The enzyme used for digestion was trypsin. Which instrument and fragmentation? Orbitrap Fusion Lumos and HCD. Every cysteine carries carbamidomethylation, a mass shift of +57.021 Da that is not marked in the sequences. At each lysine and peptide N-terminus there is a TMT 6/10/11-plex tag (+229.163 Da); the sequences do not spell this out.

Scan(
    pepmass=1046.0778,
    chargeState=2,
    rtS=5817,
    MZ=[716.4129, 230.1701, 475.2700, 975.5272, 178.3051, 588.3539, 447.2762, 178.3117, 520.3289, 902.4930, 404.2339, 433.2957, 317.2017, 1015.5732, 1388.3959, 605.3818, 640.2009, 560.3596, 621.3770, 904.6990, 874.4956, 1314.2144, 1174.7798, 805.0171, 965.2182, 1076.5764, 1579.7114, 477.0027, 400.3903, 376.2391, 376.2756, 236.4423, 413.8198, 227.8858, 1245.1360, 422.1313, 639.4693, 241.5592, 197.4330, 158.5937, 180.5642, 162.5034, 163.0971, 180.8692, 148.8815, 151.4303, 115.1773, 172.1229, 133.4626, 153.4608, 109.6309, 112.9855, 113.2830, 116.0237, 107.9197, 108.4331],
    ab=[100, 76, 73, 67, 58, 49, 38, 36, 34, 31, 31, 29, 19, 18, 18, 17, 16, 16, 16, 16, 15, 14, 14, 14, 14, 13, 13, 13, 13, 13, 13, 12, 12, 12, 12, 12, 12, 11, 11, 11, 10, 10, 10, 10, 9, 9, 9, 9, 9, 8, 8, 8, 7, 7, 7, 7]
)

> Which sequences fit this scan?
SSALQWLTPEQTSGK
Probability correct: 99%

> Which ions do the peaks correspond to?
376.2756,y1
433.2957,y2
520.3289,y3
621.3770,y4
975.5272,y7
1076.5764,y8
317.2017,b1
404.2339,b2
475.2700,b3
588.3539,b4
716.4129,b5
902.4930,b6
1015.5732,b7
376.2391,a2
447.2762,a3
560.3596,a4
874.4956,a6
230.1701,cleaved tag

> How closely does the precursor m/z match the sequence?
Theoretical m/z = 1046.0780, thus error = -0.2 ppm.

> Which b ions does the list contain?
b1, b2, b3, b4, b5, b6 and b7.

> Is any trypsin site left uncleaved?
None were missed.